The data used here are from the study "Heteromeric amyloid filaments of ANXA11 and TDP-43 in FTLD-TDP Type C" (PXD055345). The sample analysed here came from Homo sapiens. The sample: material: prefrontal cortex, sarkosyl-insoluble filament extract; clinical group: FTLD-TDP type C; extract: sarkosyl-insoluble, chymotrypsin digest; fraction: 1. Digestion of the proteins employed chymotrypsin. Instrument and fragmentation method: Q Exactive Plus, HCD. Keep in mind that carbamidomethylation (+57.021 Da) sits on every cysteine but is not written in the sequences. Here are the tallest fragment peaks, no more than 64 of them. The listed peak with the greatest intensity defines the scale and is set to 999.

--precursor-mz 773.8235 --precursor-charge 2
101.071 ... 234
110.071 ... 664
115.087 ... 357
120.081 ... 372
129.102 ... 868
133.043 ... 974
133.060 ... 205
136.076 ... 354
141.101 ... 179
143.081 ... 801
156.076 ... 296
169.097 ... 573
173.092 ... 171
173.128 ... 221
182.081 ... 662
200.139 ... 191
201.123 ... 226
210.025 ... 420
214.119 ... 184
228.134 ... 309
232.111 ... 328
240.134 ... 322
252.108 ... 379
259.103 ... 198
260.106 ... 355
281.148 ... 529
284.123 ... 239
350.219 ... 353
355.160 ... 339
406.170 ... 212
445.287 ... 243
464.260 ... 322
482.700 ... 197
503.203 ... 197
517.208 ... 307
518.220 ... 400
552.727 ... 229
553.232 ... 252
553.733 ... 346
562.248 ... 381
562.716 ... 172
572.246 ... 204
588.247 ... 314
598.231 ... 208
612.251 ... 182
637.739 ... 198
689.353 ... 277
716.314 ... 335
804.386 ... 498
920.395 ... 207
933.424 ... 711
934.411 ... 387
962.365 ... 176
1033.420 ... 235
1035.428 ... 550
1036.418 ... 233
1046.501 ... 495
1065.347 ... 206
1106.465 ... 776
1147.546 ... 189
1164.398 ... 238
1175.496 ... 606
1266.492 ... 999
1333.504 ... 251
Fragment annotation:
* 115.087 = a2
* 120.081 = imm F
* 133.043 = imm C(cam)
* 136.076 = imm Y
* 143.081 = b2
* 182.081 = y1
* 214.119 = b3
* 281.148 = y2
* 503.203 = internal-GECR
* 518.220 = b10++
* 553.733 = b11++
* 716.314 = b7
* 920.395 = b9
* 1035.428 = b10
* 1106.465 = b11
* 1266.492 = b12
* 1333.504 = y11
Hits: {"AAAGECRFGDACVY": "99%"}
Theoretical neutral mass: 1545.6340 Da; Bonds covered: 8 of 13; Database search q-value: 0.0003; Protein's organism: Homo sapiens; Measured neutral mass: 1545.632 Da; Residues the ladder does not order: G4-R7, F8-G9